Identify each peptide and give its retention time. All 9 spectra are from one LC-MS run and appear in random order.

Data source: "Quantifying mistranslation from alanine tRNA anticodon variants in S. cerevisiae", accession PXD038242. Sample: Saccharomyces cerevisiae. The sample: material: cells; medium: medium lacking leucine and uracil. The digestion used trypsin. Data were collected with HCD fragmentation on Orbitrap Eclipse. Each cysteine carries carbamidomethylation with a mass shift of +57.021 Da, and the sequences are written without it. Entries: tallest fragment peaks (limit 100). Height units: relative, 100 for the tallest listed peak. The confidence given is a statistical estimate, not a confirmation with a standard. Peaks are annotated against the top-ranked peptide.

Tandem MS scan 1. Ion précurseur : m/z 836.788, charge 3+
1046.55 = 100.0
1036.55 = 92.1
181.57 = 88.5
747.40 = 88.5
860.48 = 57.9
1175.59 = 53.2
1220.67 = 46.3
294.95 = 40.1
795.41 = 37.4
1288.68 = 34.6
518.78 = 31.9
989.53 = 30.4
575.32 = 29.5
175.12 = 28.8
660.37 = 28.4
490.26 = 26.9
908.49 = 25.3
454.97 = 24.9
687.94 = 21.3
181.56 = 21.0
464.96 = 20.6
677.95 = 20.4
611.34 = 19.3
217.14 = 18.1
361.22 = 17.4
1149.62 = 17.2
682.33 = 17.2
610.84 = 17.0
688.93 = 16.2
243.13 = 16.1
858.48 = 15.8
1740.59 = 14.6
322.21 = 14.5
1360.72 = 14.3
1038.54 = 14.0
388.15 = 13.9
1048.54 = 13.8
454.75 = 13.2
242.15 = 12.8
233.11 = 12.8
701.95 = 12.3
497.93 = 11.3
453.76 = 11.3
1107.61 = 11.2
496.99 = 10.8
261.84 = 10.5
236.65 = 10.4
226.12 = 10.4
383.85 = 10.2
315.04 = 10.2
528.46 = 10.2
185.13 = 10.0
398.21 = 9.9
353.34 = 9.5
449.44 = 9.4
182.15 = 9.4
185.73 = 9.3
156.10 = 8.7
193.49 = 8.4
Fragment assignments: y1 at 175.12, int IA at 185.13, int IQ at 242.15, int LE at 243.13, y3 at 361.22, y4 at 490.26, y5 at 660.37, int PDPLCV at 682.33, y6 at 747.40, b7 at 795.41, y7 at 860.48, b8 at 908.49, y8 at 989.53, b9 at 1036.55, y9 at 1046.55, y10 at 1175.59, b11 at 1220.67, y11 at 1288.68
Peptide candidates:
#1 IPDPLCVIQIALEGEISK[Acetyl]ESVR (98%)
Elution time: 109.0 minutes

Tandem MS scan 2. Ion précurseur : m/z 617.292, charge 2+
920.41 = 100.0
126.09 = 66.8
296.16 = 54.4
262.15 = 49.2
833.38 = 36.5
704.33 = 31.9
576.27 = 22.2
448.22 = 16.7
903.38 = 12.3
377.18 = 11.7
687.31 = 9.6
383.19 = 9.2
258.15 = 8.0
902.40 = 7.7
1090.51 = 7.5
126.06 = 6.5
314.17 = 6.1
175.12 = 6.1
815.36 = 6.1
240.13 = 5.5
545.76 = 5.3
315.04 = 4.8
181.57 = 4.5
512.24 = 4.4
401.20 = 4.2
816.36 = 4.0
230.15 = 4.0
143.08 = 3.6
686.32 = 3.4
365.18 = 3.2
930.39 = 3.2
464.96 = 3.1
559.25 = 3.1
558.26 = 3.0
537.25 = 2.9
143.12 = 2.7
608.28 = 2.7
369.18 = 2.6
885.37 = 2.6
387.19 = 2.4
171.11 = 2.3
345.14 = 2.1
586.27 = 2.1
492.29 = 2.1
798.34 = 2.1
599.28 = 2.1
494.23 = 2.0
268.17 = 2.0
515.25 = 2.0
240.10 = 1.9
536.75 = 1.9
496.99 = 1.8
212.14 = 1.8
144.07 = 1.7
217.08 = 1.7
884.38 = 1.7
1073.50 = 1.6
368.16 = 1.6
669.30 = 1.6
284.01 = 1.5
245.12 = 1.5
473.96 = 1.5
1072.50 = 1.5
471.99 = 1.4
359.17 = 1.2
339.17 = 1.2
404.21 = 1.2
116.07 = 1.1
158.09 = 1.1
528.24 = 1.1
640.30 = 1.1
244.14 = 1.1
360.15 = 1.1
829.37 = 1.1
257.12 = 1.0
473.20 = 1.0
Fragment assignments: a1 at 116.07, Imm-K(ac)-NH3 at 126.09, Imm-K(ac) at 143.12, b1 at 144.07, y1-NH3 at 158.09, y1 at 175.12, int SE at 217.08, int K[Acetyl]S-CO at 230.15, int K[Acetyl]S-H2O at 240.13, y2-H2O at 244.14, y2-NH3 at 245.12, int QQ at 257.12, int K[Acetyl]S at 258.15, y2 at 262.15, b2-H2O at 296.16, b2 at 314.17, int SEQ at 345.14, y3-H2O at 359.17, y3-NH3 at 360.15, int K[Acetyl]SE-H2O at 369.18, y3 at 377.18, b3-H2O at 383.19, int K[Acetyl]SE at 387.19, b3 at 401.20, y4 at 448.22, int SEQQ at 473.20, b4-H2O at 512.24, int K[Acetyl]SEQ at 515.25, y9-H2O^2 at 536.75, y9-NH3^2 at 537.25, y9^2 at 545.76, y5-H2O at 558.26, y5-NH3 at 559.25, y5 at 576.27, precursor-H2O^2 at 608.28, b5-H2O at 640.30, y6-H2O at 686.32, y6-NH3 at 687.31, y6 at 704.33, y7-H2O at 815.36, y7-NH3 at 816.36, y7 at 833.38, y8-H2O at 902.40, y8-NH3 at 903.38, y8 at 920.41, y9-H2O at 1072.50, y9-NH3 at 1073.50, y9 at 1090.51
Peptide candidates:
#1 [Acetyl]-TK[Acetyl]SEQQADSR (99%)
Elution time: 12.9 minutes

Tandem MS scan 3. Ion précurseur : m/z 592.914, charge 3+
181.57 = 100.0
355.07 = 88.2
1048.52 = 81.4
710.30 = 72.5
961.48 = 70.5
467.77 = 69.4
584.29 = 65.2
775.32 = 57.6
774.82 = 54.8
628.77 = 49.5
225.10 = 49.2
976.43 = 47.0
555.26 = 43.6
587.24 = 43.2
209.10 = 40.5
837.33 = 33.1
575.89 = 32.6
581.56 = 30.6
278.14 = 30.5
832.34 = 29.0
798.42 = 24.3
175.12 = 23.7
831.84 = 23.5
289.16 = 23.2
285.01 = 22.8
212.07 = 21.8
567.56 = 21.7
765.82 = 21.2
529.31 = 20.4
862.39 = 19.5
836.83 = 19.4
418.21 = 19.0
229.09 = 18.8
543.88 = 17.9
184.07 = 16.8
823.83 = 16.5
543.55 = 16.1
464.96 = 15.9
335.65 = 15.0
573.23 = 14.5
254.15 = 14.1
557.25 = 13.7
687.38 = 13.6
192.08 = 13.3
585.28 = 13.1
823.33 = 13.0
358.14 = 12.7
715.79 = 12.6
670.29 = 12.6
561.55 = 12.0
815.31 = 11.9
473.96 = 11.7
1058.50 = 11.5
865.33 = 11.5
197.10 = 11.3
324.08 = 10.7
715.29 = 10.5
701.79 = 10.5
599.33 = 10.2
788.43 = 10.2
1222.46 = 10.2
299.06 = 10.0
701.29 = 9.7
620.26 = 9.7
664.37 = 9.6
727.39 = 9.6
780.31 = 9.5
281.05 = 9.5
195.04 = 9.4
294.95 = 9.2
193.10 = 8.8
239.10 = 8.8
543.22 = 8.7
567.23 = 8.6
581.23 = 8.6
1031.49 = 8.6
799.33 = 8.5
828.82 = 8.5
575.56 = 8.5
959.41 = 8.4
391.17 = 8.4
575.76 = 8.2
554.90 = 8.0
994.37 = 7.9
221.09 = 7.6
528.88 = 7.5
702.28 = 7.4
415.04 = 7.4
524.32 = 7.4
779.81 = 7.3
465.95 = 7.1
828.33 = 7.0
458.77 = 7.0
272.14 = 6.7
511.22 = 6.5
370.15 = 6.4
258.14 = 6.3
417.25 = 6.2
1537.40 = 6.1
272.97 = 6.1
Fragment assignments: y1 at 175.12, b2-NH3 at 212.07, b2 at 229.09, y2-NH3 at 272.14, y4^2 at 278.14, y2 at 289.16, y5^2 at 335.65, b3 at 358.14, y6-H2O^2 at 391.17, y3 at 418.21, y13^3 at 554.90, y4 at 555.26, precursor-NH3^3 at 587.24, y10-NH3^2 at 620.26, y10^2 at 628.77, y5 at 670.29, y11-H2O^2 at 701.29, y11-NH3^2 at 701.79, y11^2 at 710.30, y12-H2O^2 at 765.82, y12^2 at 774.82, y12^2+i at 775.32, y6 at 799.33, y13-NH3^2 at 823.33, y13-NH3^2+i at 823.83, y13^2 at 831.84, y13^2+i at 832.34, b10 at 1222.46
Peptide candidates:
#1 NNEYGRDEEDHENR (99%)
Likely co-fragmented peptide: HSYAQSSHIR, 2+, precursor 593.29. Ions: b2 at 225.10, y5 at 599.33, y6 at 727.39, y7 at 798.42, y8 at 961.48, y9 at 1048.52
Elution time: 9.9 minutes

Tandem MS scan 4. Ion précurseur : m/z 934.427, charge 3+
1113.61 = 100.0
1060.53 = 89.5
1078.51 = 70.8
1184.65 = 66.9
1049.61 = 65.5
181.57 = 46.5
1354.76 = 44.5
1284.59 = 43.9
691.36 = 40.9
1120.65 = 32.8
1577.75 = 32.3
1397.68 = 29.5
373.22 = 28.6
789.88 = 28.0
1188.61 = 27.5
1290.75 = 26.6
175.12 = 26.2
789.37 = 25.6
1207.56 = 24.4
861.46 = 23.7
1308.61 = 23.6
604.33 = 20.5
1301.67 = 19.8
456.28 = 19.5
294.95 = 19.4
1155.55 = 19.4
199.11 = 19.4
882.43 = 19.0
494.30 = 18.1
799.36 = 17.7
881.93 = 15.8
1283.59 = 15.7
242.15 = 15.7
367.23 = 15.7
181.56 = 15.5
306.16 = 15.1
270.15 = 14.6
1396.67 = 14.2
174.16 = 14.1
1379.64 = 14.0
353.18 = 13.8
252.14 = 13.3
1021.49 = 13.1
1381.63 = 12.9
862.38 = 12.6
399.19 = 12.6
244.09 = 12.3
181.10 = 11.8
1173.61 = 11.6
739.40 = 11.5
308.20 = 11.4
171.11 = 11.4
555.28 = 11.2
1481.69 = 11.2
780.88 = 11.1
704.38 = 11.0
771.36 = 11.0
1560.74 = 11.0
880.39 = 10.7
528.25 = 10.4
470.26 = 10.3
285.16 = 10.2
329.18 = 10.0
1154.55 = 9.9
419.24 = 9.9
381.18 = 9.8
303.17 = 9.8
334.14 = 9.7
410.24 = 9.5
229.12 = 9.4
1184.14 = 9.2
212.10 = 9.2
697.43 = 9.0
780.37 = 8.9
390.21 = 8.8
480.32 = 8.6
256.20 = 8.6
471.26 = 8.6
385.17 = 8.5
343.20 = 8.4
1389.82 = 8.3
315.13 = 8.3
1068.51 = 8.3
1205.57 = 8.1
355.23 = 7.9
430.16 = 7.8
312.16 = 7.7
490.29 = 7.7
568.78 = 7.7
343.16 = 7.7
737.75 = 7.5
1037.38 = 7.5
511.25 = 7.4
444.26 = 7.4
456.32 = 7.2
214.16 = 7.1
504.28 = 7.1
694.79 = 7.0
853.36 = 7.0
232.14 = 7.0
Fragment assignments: y1 at 175.12, int AGI at 242.15, int PTA-H2O at 252.14, int PTA at 270.15, y2 at 306.16, b3 at 315.13, y3 at 419.24, b4 at 430.16, y4 at 490.29, y8^2 at 511.25, y5 at 604.33, y6 at 691.36, y14-H2O^2 at 780.37, y14^2 at 789.37, y14^2+i at 789.88, y7 at 861.46, y8 at 1021.49, b9-NH3 at 1037.38, y9 at 1078.51, y10 at 1207.56, y11 at 1308.61, y12 at 1379.64, y14 at 1577.75
Peptide candidates:
#1 GEQDYFNEAGIPTATEGCK[Acetyl]SNALMR (99%)
Elution time: 65.0 minutes

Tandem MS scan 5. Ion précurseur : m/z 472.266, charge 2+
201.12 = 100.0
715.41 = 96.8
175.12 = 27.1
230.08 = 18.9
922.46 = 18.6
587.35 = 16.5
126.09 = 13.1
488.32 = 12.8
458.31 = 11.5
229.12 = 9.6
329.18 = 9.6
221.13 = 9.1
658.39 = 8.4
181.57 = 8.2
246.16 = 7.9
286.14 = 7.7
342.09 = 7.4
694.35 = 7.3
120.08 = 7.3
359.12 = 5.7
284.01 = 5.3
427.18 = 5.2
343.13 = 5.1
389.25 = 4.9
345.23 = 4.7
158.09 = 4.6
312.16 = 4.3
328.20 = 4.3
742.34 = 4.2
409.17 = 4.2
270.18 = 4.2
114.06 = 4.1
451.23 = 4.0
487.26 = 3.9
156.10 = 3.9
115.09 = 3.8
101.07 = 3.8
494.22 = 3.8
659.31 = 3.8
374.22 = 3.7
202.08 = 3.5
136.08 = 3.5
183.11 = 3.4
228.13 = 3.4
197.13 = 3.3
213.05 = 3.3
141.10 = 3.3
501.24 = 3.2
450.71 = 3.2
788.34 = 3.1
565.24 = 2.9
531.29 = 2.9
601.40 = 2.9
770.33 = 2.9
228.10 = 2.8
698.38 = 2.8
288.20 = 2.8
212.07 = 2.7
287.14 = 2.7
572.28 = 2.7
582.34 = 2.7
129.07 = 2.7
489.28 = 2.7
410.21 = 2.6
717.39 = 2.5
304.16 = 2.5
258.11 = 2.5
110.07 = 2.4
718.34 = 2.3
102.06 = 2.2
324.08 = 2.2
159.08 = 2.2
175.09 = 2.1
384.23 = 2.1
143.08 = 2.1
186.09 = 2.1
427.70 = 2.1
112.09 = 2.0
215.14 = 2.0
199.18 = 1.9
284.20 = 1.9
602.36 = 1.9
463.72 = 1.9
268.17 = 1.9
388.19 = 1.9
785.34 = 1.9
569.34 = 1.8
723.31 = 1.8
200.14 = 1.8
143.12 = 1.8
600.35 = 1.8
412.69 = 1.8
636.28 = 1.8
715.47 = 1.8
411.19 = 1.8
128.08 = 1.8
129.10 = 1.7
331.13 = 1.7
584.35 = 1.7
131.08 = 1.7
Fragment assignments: int GA-CO at 101.07, Imm-E at 102.06, Imm-R-NH3 at 112.09, Imm-K(ac)-NH3 at 126.09, int GA at 129.07, Imm-K(ac) at 143.12, y1-NH3 at 158.09, y1 at 175.12, a2 at 201.12, b2 at 229.12, int GAE at 258.11, int LK[Acetyl] at 284.20, b3 at 286.14, y2-NH3 at 328.20, y2 at 345.23, y3 at 458.31, y4-H2O at 569.34, y4 at 587.35, y5 at 658.39, y6-NH3 at 698.38, y6 at 715.41
Peptide candidates:
#1 DIGAELK[Acetyl]R (99%)
Elution time: 36.2 minutes

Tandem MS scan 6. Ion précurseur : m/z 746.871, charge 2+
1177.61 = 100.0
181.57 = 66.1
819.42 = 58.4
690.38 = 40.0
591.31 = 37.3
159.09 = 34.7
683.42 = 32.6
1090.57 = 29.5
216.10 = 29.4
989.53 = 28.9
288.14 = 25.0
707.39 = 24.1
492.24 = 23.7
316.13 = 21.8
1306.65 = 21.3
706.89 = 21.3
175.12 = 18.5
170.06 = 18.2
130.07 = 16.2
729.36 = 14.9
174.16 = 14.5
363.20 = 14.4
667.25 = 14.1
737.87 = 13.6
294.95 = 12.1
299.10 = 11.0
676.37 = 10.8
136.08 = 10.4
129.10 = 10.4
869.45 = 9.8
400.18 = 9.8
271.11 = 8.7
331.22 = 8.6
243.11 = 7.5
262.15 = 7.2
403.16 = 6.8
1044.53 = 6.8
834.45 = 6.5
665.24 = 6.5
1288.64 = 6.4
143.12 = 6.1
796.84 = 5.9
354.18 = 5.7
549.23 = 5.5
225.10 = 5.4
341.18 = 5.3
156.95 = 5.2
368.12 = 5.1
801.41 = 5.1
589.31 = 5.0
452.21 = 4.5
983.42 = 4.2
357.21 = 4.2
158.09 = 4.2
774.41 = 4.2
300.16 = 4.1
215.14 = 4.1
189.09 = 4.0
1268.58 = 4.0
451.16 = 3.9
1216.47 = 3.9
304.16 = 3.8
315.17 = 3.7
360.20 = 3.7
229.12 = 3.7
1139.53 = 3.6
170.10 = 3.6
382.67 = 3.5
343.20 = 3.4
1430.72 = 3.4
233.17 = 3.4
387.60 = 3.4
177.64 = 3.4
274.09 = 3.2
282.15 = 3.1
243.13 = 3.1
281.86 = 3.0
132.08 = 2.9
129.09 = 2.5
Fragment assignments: Imm-K(ac) at 143.12, y1-NH3 at 158.09, Imm-W at 159.09, y1 at 175.12, int ST at 189.09, int EV at 229.12, y2 at 262.15, int K[Acetyl]E-H2O at 282.15, a2 at 288.14, int K[Acetyl]E at 300.16, b2 at 316.13, y3 at 363.20, b3 at 403.16, y4 at 492.24, y10^2 at 589.31, y5 at 591.31, y6 at 690.38, precursor-H2O^2 at 737.87, y7-H2O at 801.41, y7 at 819.42, y8 at 989.53, y9 at 1090.57, y10 at 1177.61, y11-H2O at 1288.64, y11 at 1306.65
Peptide candidates:
#1 WESTK[Acetyl]EVVETSR (99%)
Elution time: 38.9 minutes

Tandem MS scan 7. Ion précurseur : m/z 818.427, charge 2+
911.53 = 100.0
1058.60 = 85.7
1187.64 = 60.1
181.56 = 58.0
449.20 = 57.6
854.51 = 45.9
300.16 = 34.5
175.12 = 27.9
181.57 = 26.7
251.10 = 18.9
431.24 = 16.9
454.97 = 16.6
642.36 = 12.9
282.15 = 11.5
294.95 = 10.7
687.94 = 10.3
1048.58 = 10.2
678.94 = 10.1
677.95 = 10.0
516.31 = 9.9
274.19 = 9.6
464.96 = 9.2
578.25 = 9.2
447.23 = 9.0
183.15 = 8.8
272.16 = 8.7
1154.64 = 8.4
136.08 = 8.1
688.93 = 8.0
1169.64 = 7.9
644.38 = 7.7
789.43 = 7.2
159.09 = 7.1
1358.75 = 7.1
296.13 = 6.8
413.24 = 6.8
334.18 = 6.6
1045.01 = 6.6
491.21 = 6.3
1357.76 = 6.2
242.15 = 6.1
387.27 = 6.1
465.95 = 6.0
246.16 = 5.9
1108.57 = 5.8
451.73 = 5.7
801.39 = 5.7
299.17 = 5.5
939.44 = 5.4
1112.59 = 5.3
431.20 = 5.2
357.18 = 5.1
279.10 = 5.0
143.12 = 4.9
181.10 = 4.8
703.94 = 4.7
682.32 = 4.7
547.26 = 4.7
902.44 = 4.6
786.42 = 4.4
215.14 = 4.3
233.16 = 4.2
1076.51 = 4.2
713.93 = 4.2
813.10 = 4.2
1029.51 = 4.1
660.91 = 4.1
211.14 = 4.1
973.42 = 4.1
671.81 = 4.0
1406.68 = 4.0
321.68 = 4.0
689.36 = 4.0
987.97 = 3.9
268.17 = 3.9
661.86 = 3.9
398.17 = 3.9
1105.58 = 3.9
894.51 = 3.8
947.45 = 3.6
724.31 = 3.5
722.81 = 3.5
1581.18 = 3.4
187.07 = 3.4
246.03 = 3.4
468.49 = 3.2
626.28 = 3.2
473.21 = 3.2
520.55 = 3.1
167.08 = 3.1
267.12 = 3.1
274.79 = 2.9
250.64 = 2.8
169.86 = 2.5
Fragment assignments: Imm-Y at 136.08, Imm-K(ac) at 143.12, y1 at 175.12, int PI-CO at 183.15, int PI at 211.14, int IQ at 242.15, a2 at 251.10, int GPI at 268.17, int K[Acetyl]E-CO at 272.16, y2 at 274.19, b2 at 279.10, int K[Acetyl]E-H2O at 282.15, int K[Acetyl]E at 300.16, int YK[Acetyl] at 334.18, y3 at 387.27, int K[Acetyl]EF at 447.23, b3 at 449.20, y4 at 516.31, b4 at 578.25, y5 at 644.38, y7 at 854.51, y8-NH3 at 894.51, y8 at 911.53, y9 at 1058.60, y10-H2O at 1169.64, y10 at 1187.64, y11 at 1357.76, y11+i at 1358.75
Peptide candidates:
#1 DYK[Acetyl]EFGPIQEIVR (99%)
Elution time: 75.0 minutes

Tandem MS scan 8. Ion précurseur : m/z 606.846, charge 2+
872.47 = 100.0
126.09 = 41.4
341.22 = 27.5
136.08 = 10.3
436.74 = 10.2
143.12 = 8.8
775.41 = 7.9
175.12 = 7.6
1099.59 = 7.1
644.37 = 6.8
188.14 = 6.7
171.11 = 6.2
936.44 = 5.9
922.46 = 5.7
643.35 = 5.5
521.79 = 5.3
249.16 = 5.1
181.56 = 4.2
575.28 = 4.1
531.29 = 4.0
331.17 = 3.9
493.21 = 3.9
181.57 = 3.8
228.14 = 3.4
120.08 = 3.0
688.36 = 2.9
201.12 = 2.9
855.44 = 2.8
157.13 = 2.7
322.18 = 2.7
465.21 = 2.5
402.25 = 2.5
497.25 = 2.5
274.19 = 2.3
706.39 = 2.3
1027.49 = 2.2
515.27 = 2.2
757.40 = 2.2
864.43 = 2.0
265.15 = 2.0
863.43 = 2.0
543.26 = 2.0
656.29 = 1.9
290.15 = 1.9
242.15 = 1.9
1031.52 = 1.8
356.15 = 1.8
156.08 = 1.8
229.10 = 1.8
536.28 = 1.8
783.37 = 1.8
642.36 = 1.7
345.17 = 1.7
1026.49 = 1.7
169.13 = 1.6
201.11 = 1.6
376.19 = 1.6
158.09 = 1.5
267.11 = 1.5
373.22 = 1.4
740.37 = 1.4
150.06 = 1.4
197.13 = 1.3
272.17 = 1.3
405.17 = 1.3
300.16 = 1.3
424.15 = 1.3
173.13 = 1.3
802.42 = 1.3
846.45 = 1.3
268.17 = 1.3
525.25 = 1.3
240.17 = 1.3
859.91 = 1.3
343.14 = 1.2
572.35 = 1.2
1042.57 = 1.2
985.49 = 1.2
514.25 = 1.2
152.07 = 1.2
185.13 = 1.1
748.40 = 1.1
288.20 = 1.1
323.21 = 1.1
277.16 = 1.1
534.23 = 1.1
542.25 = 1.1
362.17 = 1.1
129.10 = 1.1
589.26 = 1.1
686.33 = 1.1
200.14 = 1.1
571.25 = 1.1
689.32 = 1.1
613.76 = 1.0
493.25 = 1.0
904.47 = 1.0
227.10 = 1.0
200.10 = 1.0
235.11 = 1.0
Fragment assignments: Imm-K(ac)-NH3 at 126.09, a2 at 143.12, y1-NH3 at 158.09, b2 at 171.11, y1 at 175.12, int GK[Acetyl]-CO at 200.14, int PM-CO at 201.11, int GK[Acetyl] at 228.14, int PM at 229.10, int K[Acetyl]P-CO at 240.17, int K[Acetyl]P at 268.17, y2 at 288.20, b3-H2O at 323.21, b3 at 341.22, y3 at 402.25, y7^2 at 436.74, y8^2 at 521.79, y4 at 531.29, y5 at 644.37, y6-H2O at 757.40, y6 at 775.41, y7-NH3 at 855.44, y7 at 872.47, y8 at 1042.57, y9 at 1099.59
Peptide candidates:
#1 IGK[Acetyl]PMIENLR (99%)
Elution time: 53.1 minutes

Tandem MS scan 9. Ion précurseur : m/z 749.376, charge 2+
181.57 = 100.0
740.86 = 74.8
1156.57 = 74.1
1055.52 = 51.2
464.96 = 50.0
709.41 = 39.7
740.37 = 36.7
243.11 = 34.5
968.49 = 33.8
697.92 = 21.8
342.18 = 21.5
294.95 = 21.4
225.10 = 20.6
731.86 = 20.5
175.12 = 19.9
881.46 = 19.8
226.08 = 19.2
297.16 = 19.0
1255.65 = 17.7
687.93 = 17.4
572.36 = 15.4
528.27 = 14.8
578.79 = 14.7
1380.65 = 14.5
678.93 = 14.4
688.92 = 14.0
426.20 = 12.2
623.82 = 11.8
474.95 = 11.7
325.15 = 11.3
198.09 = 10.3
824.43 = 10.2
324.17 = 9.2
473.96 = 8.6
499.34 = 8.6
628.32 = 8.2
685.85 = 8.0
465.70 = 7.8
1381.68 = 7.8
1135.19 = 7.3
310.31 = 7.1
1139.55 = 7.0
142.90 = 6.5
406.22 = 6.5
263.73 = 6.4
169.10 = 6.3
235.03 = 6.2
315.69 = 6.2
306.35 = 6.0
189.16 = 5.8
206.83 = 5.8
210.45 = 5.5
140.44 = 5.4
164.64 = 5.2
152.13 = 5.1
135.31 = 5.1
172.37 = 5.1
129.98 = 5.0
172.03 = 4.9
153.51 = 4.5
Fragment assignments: y1 at 175.12, b2-H2O at 225.10, b2-NH3 at 226.08, b2 at 243.11, b3-H2O at 324.17, b3-NH3 at 325.15, b3 at 342.18, b4-NH3 at 426.20, y9^2 at 528.27, y4 at 572.36, y10^2 at 578.79, y11^2 at 628.32, y5 at 709.41, precursor-H2O^2 at 740.37, precursor-NH3^2 at 740.86, y6 at 824.43, y7 at 881.46, y8 at 968.49, y9 at 1055.52, y10-NH3 at 1139.55, y10 at 1156.57, y11 at 1255.65
Peptide candidates:
#1 QNVTSSGDHNK[Acetyl]LR (99%)
Elution time: 14.4 minutes